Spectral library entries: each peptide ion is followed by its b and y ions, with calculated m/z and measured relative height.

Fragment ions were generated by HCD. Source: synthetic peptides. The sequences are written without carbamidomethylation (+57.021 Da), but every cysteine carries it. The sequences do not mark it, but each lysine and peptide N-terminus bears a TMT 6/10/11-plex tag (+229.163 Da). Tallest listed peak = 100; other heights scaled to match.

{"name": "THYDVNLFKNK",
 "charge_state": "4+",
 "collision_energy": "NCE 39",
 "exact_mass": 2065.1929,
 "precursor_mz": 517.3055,
 "peaks": [[234.642, 9, "b2^2"], [316.174, 5, "b3^2"], [331.218, 10, "b1"], [332.220, 1, "y4^3"], [373.687, 100, "b4^2"], [376.276, 7, "y1"], [423.221, 9, "b5^2"], [424.292, 18, "y3^2"], [468.277, 45, "b2"], [480.243, 10, "b6^2"], [490.319, 10, "y2"], [497.826, 40, "y4^2"], [536.785, 2, "b7^2"], [554.368, 22, "y5^2"], [611.390, 33, "y6^2"], [631.340, 3, "b3"], [660.924, 11, "y7^2"], [718.437, 8, "y8^2"], [746.367, 12, "b4"], [799.969, 1, "y9^2"], [845.435, 1, "b5"], [959.478, 2, "b6"]]}

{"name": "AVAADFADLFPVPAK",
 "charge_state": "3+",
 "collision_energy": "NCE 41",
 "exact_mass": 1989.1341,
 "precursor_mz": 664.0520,
 "peaks": [[272.686, 20, "y3^2"], [301.207, 7, "b1"], [376.276, 41, "y1"], [400.276, 16, "b2"], [447.313, 19, "y2"], [471.313, 15, "b3"], [542.350, 14, "b4"], [544.366, 100, "y3"], [643.434, 7, "y4"], [657.377, 73, "b5"], [740.487, 29, "y5"], [804.445, 21, "b6"], [875.482, 8, "b7"], [990.509, 58, "b8"], [1103.593, 8, "b9"]]}

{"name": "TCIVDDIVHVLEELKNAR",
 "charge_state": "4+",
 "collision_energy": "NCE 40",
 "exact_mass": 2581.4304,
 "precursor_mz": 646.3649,
 "peaks": [[175.119, 16, "y1"], [246.156, 4, "y2"], [331.218, 6, "b1"], [359.232, 1, "y4^2"], [415.774, 9, "y5^2"], [479.951, 13, "y10^3"], [480.295, 18, "y6^2"], [491.249, 29, "b2"], [544.817, 10, "y7^2"], [601.359, 58, "y8^2"], [604.333, 40, "b3"], [641.837, 4, "b9^2"], [650.893, 55, "y9^2"], [703.401, 11, "b4"], [717.457, 2, "y4"], [719.422, 40, "y10^2"], [768.957, 14, "y11^2"], [818.428, 15, "b5"], [825.499, 2, "y12^2"], [830.541, 4, "y5"], [933.455, 100, "b6"], [940.526, 4, "y14^2"], [959.584, 5, "y6"], [1046.539, 27, "b7"], [1088.626, 6, "y7"], [1145.607, 20, "b8"], [1201.710, 17, "y8"], [1300.779, 7, "y9"]]}

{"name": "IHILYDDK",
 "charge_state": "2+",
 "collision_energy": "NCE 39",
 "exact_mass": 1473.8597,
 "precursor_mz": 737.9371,
 "peaks": [[343.254, 88, "b1"], [376.276, 100, "y1"], [480.313, 94, "b2"], [491.303, 71, "y2"], [593.397, 35, "b3"], [606.330, 18, "y3"], [769.393, 35, "y4"], [882.477, 35, "y5"], [995.561, 12, "y6"], [1132.620, 12, "y7"]]}

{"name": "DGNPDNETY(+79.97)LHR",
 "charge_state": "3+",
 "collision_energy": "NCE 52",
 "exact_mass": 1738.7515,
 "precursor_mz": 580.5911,
 "peaks": [[156.593, 3, "y2^2"], [175.119, 57, "y1"], [312.178, 21, "y2"], [345.197, 40, "b1"], [402.219, 51, "b2"], [425.262, 14, "y3"], [516.262, 100, "b3"], [613.314, 3, "b4"], [668.292, 9, "y4"], [728.341, 10, "b5"], [769.339, 6, "y5"], [842.384, 2, "b6"]]}

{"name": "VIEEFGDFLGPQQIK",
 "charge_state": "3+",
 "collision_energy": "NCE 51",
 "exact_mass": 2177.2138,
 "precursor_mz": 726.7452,
 "peaks": [[329.239, 93, "b1"], [376.276, 100, "y1"], [442.323, 48, "b2"], [489.360, 48, "y2"], [571.365, 63, "b3"], [617.418, 21, "y3"], [700.408, 58, "b4"], [745.477, 5, "y4"], [842.530, 3, "y5"], [847.476, 8, "b5"], [899.551, 3, "y6"], [904.498, 6, "b6"], [1019.525, 38, "b7"], [1166.593, 1, "b8"]]}

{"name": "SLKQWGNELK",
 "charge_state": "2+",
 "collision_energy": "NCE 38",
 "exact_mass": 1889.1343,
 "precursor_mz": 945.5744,
 "peaks": [[317.202, 37, "b1"], [376.276, 100, "y1"], [430.286, 25, "b2"], [489.360, 50, "y2"], [618.402, 16, "y3"], [636.877, 12, "b7^2"], [701.398, 20, "b8^2"], [730.935, 8, "y8^2"], [732.445, 14, "y4"], [757.940, 6, "b9^2"], [787.544, 49, "b3"], [789.467, 35, "y5"], [915.603, 57, "b4"], [975.546, 38, "y6"], [1101.682, 18, "b5"], [1103.605, 16, "y7"], [1158.703, 8, "b6"], [1272.746, 11, "b7"], [1401.789, 20, "b8"], [1460.863, 5, "y8"], [1514.873, 10, "b9"], [1573.947, 3, "y9"]]}

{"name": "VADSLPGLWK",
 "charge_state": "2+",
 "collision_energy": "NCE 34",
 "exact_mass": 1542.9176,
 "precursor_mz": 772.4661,
 "peaks": [[329.239, 32, "b1"], [376.276, 36, "y1"], [400.276, 16, "b2"], [515.303, 100, "b3"], [562.355, 17, "y2"], [602.335, 19, "b4"], [715.419, 24, "b5"], [732.461, 10, "y4"], [829.513, 52, "y5"], [942.597, 8, "y6"], [982.577, 7, "b8"], [1029.629, 63, "y7"], [1144.656, 13, "y8"], [1215.693, 20, "y9"]]}

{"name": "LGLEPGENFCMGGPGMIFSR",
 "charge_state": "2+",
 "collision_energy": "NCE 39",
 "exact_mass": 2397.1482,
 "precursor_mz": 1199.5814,
 "peaks": [[175.119, 20, "y1"], [262.151, 7, "y2"], [343.254, 40, "b1"], [400.276, 65, "b2"], [409.219, 11, "y3"], [513.360, 64, "b3"], [522.303, 10, "y4"], [642.402, 100, "b4"], [739.455, 5, "b5"], [796.477, 5, "b6"], [807.418, 16, "y7"], [864.440, 12, "y8"], [921.461, 17, "y9"], [925.519, 8, "b7"], [1039.562, 6, "b8"], [1052.502, 15, "y10"], [1186.631, 5, "b9"], [1212.532, 11, "y11"], [1346.661, 7, "b10"], [1359.601, 8, "y12"], [1473.644, 13, "y13"], [1756.760, 22, "y16"]]}

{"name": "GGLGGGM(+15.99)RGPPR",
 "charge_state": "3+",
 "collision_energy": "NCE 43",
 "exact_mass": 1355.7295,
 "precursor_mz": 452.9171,
 "peaks": [[175.119, 62, "y1"], [185.116, 3, "y3^2"], [213.627, 1, "y4^2"], [272.172, 25, "y2"], [287.192, 9, "b1"], [291.677, 21, "y5^2"], [344.213, 72, "b2"], [369.224, 35, "y3"], [426.246, 100, "y4"], [457.297, 44, "b3"], [466.253, 4, "b8^2"], [494.763, 6, "b9^2"], [514.319, 36, "b4"], [571.340, 27, "b5"], [628.362, 40, "b6"]]}

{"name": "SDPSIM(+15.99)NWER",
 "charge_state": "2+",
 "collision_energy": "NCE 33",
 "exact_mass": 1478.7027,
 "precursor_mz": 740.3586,
 "peaks": [[175.119, 17, "y1"], [304.162, 2, "y2"], [317.202, 7, "b1"], [432.229, 100, "b2"], [490.241, 1, "y3"], [604.284, 2, "y4"], [616.314, 4, "b4"], [729.398, 9, "b5"], [876.433, 2, "b6"], [990.476, 2, "b7"], [1048.488, 19, "y8"], [1305.598, 1, "b9"]]}

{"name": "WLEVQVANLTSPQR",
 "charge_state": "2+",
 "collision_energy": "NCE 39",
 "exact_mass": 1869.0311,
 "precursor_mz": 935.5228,
 "peaks": [[175.119, 32, "y1"], [303.178, 1, "y2"], [400.230, 27, "y3"], [416.250, 100, "b1"], [487.262, 17, "y4"], [529.334, 42, "b2"], [588.310, 12, "y5"], [658.376, 81, "b3"], [701.394, 8, "y6"], [757.445, 31, "b4"], [815.437, 9, "y7"], [885.503, 38, "b5"], [984.572, 17, "b6"], [985.543, 19, "y9"], [1055.609, 11, "b7"], [1113.601, 17, "y10"], [1169.652, 7, "b8"], [1212.670, 19, "y11"], [1282.736, 2, "b9"], [1341.712, 13, "y12"], [1454.796, 14, "y13"]]}